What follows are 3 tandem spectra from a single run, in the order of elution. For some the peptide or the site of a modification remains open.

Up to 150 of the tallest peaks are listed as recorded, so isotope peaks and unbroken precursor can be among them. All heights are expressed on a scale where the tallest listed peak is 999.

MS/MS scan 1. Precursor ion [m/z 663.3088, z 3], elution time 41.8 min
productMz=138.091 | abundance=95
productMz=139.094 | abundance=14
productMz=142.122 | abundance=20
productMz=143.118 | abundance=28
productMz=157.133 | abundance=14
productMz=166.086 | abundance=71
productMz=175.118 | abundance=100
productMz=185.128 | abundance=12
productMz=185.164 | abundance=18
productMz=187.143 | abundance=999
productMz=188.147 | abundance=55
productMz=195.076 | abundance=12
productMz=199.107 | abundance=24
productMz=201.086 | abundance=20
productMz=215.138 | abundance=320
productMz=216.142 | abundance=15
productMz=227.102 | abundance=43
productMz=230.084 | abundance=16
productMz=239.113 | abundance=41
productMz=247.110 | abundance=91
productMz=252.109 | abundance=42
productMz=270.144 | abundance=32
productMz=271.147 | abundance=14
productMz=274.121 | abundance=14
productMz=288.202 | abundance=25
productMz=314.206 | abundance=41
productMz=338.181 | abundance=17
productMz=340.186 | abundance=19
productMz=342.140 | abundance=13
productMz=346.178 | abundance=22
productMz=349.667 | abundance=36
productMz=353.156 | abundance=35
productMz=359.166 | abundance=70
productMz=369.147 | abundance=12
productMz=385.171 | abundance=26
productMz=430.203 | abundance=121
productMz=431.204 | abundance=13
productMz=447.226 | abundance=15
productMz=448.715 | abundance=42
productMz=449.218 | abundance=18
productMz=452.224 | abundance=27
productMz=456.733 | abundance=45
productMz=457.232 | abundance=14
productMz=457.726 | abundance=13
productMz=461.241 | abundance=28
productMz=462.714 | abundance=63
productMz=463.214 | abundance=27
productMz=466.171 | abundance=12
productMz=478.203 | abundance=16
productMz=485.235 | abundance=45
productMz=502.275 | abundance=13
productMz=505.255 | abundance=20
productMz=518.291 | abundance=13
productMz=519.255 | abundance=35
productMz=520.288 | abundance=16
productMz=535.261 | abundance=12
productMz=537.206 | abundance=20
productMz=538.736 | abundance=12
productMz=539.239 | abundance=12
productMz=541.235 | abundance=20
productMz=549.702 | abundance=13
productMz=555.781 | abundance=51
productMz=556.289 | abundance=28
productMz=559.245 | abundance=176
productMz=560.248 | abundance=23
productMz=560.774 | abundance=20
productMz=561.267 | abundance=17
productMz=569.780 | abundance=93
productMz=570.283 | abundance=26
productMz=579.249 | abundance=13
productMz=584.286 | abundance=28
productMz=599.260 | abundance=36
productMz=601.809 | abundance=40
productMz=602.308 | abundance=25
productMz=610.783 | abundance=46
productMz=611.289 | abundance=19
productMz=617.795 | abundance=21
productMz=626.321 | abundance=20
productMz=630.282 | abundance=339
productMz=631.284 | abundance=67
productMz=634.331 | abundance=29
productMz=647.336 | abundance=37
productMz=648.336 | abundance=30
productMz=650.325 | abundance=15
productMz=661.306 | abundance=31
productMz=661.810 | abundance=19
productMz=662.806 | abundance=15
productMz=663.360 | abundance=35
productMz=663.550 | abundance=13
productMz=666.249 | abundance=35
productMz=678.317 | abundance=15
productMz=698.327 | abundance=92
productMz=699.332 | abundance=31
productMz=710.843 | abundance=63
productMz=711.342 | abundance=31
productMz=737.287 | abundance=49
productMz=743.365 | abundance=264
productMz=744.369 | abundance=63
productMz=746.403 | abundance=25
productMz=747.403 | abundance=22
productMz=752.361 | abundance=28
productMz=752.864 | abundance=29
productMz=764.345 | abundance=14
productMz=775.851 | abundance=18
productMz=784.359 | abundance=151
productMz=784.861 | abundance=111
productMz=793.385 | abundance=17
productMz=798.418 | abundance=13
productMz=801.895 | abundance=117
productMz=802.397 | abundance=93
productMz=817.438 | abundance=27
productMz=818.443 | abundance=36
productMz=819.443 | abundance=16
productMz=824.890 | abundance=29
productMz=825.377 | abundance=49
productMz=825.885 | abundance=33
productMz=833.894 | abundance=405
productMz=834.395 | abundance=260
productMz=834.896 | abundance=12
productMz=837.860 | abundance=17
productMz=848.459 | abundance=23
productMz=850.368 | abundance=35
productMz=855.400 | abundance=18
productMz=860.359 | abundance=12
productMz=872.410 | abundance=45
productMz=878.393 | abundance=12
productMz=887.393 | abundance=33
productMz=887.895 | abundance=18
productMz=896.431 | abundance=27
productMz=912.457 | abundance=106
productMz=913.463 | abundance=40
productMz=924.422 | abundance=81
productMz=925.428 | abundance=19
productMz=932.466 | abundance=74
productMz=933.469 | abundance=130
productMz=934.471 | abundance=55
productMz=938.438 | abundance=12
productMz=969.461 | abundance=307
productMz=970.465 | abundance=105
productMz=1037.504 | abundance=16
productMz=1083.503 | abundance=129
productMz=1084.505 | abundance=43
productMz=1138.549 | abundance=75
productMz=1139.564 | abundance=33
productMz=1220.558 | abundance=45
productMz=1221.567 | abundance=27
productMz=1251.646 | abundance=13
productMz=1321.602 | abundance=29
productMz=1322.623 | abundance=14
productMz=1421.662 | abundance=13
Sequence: no reliable match
Neutral mass: 1986.905 Da

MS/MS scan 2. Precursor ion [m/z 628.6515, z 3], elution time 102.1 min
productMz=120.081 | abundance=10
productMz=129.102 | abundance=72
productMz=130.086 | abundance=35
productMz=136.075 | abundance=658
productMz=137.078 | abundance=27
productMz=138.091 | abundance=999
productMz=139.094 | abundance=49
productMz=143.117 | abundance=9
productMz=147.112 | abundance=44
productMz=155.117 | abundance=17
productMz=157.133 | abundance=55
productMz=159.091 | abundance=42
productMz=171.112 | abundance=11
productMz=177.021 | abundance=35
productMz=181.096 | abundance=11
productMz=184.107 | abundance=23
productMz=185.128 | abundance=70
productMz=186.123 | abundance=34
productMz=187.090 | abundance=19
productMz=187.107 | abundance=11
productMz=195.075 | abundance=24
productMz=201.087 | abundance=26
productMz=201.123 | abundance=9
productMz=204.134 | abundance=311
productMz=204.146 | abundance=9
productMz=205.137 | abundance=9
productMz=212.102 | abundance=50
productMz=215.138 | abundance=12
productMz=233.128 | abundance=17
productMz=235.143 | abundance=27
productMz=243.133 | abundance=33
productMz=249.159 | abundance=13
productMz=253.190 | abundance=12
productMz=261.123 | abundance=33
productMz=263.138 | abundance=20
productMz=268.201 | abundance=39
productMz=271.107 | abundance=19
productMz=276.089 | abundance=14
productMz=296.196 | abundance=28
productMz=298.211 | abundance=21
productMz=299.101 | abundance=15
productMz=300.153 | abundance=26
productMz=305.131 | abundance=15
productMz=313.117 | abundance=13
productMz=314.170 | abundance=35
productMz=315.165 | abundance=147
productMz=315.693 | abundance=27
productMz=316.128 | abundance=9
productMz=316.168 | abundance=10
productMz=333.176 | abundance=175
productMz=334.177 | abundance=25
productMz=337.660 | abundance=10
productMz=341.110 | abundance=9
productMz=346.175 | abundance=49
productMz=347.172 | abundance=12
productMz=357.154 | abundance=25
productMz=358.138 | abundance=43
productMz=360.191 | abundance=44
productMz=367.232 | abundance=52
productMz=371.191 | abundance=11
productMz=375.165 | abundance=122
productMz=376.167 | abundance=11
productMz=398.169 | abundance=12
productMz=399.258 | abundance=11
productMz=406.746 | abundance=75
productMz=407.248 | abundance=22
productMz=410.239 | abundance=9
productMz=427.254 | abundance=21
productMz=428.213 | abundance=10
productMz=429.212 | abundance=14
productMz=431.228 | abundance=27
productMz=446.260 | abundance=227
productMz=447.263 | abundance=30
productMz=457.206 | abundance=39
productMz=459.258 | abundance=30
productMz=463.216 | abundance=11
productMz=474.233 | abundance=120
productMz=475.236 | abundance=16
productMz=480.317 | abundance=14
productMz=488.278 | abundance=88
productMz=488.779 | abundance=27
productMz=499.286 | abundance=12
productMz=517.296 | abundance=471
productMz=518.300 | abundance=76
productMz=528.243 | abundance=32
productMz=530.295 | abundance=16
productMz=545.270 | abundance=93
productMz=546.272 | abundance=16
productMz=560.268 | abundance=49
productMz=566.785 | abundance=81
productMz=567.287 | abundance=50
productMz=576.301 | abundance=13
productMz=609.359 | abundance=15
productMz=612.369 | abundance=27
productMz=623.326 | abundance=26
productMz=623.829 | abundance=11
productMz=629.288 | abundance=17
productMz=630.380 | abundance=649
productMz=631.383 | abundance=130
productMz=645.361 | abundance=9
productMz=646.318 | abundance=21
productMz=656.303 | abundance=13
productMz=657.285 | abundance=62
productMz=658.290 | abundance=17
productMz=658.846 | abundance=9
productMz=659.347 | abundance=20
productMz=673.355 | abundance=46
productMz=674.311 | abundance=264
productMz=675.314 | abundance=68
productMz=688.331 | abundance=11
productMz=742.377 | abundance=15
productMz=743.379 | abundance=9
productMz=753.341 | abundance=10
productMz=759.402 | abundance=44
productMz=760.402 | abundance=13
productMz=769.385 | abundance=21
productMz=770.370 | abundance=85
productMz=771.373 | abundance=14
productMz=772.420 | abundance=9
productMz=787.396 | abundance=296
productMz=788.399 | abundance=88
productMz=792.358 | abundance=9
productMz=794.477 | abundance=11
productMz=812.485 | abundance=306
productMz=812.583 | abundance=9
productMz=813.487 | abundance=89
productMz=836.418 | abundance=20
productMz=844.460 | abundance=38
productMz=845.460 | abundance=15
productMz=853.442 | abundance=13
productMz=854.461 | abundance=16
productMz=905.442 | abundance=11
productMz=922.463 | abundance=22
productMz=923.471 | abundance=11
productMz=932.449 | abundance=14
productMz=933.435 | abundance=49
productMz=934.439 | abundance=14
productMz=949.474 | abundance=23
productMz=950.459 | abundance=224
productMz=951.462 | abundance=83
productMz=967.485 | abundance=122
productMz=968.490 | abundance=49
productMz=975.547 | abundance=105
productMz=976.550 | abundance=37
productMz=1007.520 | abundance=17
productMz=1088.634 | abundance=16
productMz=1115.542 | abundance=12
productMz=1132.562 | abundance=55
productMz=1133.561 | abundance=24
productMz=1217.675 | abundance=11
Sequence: no reliable match
Neutral mass: 1882.933 Da

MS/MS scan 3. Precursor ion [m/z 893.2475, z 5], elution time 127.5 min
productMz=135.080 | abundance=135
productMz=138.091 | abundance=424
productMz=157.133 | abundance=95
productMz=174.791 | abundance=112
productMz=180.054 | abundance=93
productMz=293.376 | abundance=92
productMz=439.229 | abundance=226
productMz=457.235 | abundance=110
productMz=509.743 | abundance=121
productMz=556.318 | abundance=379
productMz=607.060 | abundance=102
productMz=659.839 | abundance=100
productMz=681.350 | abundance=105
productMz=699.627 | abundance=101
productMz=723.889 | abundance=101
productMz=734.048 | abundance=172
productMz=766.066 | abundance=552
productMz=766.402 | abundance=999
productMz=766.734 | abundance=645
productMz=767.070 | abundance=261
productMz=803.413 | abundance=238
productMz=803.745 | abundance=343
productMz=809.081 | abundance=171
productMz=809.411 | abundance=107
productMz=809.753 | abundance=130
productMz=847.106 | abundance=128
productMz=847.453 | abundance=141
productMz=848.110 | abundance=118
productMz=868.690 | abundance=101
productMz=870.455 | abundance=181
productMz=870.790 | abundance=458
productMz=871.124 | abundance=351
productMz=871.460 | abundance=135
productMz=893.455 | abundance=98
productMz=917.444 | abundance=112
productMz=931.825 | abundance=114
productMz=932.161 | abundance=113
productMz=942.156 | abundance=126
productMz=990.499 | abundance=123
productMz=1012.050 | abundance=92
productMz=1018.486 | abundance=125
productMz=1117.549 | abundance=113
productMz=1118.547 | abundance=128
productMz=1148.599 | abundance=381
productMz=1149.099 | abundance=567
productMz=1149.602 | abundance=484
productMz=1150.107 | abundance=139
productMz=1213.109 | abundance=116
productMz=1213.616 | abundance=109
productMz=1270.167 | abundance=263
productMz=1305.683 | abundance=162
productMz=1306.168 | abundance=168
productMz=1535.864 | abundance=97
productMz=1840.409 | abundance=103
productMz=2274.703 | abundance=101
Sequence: unassigned
Neutral mass: 4461.201 Da

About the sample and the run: This one is from Nitrososphaera viennensis EN76. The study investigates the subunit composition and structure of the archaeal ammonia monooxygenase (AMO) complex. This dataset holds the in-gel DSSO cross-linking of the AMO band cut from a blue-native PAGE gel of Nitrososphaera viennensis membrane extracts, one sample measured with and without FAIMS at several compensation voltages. Conditions of this sample: strain: EN76; material: membrane protein complex (ammonia monooxygenase band); treatment: DSSO cross-linking; medium: freshwater medium with ammonium chloride and pyruvate, continuous culture; extract: DDM membrane extract, BN-PAGE band 7. Proteins were digested with trypsin. Fragment spectra were generated by HCD and measured on Q Exactive HF.